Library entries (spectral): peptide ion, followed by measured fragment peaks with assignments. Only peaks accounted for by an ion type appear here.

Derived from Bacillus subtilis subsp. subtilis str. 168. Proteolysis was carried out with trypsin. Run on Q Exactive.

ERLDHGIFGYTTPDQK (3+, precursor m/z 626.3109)
101.072; 4 "Q immonium"
102.055; 3 "a1"
110.072; 17 "H immonium"
120.081; 36 "F immonium"
129.102; 21 "y1-H2O"
130.087; 7 "y1-NH3"
136.076; 23 "Y immonium"
143.118; 5 "internal GI-CO"
147.113; 13 "y1"
171.113; 3 "internal GI"
185.092; 18 "internal PD-CO"
203.103; 3 "internal TT"
213.087; 11 "internal PD"
257.161; 14 "y2-H2O"
258.143; 21 "y2-NH3"
265.118; 8 "internal YT"
275.171; 14 "y2"
314.134; 6 "internal TPD"
341.143; 5 "internal PDQ"
345.672; 4 "b6-H2O++"
411.216; 11 "b7++"
487.251; 42 "y4"
513.259; 6 "b9++"
514.264; 21 "b4"
588.299; 5 "y5"
636.308; 8 "b11-H2O++"
651.321; 25 "b5"
689.337; 5 "y6"
708.342; 100 "b6"
793.431; 37 "a7"
821.424; 9 "b7"
909.422; 16 "y8"
1056.495; 15 "y9"
Certainty: firm

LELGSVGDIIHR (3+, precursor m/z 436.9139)
102.056; 8 "E immonium"
110.072; 12 "H immonium"
159.113; 19 "internal SV-CO"
171.113; 21 "internal LG"
175.120; 37 "y1"
187.108; 14 "internal SV"
215.139; 100 "a2"
243.134; 56 "b2"
251.147; 6 "internal IH"
312.178; 17 "y2"
425.261; 23 "y3"
538.345; 21 "y4"
710.393; 67 "y6"
809.453; 8 "y7"
953.502; 22 "y9"
Certainty: firm

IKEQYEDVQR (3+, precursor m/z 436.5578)
101.071; 4 "Q immonium"
102.055; 28 "E immonium"
112.087; 5 "R-NH3 immonium"
136.076; 100 "Y immonium"
158.092; 8 "y1-NH3"
175.119; 61 "y1"
240.098; 10 "internal EQ-H2O"
240.134; 10 "internal KE-H2O"
242.186; 8 "b2"
258.108; 6 "internal EQ"
258.144; 6 "internal KE"
286.150; 22 "y2-NH3"
303.178; 42 "y2"
385.220; 4 "y3-NH3"
386.205; 3 "internal KEQ"
402.246; 58 "y3"
482.257; 4 "b4-NH3"
499.284; 6 "b4"
500.247; 3 "y4-NH3"
517.273; 82 "y4"
628.306; 17 "y5-H2O"
646.316; 27 "y5"
809.376; 7 "y6"
920.406; 3 "y7-NH3"
937.429; 4 "y7"
Certainty: firm